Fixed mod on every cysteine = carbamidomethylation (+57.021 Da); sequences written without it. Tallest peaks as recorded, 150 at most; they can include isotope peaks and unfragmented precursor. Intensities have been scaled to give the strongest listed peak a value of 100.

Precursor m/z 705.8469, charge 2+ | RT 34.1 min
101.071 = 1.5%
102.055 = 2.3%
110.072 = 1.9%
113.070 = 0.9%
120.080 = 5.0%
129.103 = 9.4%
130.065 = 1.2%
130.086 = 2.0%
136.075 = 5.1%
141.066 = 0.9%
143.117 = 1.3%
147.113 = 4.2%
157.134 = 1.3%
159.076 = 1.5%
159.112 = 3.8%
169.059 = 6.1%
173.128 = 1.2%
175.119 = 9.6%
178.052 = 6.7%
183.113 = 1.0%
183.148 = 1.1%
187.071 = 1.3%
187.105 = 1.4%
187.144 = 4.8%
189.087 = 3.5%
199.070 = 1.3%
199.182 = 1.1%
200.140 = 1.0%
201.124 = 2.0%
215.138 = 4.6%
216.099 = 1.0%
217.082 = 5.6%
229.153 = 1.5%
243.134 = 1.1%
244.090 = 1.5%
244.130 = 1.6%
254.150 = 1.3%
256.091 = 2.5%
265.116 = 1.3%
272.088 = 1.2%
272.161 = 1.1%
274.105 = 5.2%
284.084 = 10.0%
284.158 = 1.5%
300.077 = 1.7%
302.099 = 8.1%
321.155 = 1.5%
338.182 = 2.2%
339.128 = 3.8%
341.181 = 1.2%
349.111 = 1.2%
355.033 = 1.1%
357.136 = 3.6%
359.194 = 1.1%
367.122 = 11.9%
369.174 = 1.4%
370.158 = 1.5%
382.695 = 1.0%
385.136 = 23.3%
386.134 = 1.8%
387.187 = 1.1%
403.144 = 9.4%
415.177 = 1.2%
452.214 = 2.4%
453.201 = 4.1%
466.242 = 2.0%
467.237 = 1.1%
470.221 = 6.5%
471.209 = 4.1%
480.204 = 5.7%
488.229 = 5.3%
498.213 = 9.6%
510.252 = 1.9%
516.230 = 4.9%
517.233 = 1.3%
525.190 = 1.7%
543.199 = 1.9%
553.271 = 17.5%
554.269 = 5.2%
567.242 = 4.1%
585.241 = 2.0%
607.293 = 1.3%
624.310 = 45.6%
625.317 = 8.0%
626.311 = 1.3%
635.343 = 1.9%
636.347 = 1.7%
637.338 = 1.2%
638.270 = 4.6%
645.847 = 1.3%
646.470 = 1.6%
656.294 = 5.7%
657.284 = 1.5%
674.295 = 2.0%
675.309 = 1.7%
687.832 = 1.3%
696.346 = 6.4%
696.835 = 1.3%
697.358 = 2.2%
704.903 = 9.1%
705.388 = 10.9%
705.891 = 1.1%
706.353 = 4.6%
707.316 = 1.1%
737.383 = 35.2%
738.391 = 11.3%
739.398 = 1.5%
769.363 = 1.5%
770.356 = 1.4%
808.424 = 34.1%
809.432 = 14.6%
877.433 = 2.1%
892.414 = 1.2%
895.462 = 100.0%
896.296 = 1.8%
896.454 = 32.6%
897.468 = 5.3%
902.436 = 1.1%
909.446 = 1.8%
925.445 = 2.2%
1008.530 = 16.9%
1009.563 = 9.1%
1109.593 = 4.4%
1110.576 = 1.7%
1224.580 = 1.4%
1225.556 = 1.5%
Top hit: Q[Deamidated]GDTLSAIASQYR
Est. probability: 0.99
Chemical formula: C59H95N17O23; Theoretical neutral mass: 1409.6787 Da; Cleavages seen: 11 of 12; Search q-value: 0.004; Precursor neutral mass: 1409.679 Da
What each peak is: imm Q 101.071 | a1 102.055 | imm Y 136.075 | a2 159.076 | b2-H2O 169.059 | int. LS-CO 173.128 | y1 175.119 | int. LS-H2O 183.113 | b2 187.071 | int. TL-CO 187.144 | int. DT-CO 189.087 | int. DT-H2O 199.070 | int. LS 201.124 | int. TL 215.138 | int. SQ 216.099 | int. DT 217.082 | int. LSA-H2O 254.150 | int. LSA 272.161 | a3 274.105 | b3-H2O 284.084 | b3 302.099 | y2-NH3 321.155 | y2 338.182 | b4-H2O 385.136 | int. GDTL 387.187 | b4 403.144 | y3 466.242 | b5-H2O 498.213 | b5 516.230 | b5 isotope 517.233 | y4 553.271 | y4 isotope 554.269 | b6-H2O 585.241 | y5 624.310 | y5 isotope 625.317 | b7-H2O 656.294 | b7 674.295 | precursor-H2O²⁺ 696.835 | y6 737.383 | y6 isotope 738.391 | y6 2nd isotope 739.398 | b8-H2O 769.363 | b8-NH3 770.356 | y7 808.424 | y7 isotope 809.432 | y8 895.462 | y9 1008.530 | y10 1109.593

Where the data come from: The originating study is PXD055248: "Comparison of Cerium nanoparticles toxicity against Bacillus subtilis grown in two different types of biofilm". Organism: Bacillus subtilis. The sample: strain: NCIB3610. The enzyme used for digestion was trypsin. Acquisition instrument: Q Exactive.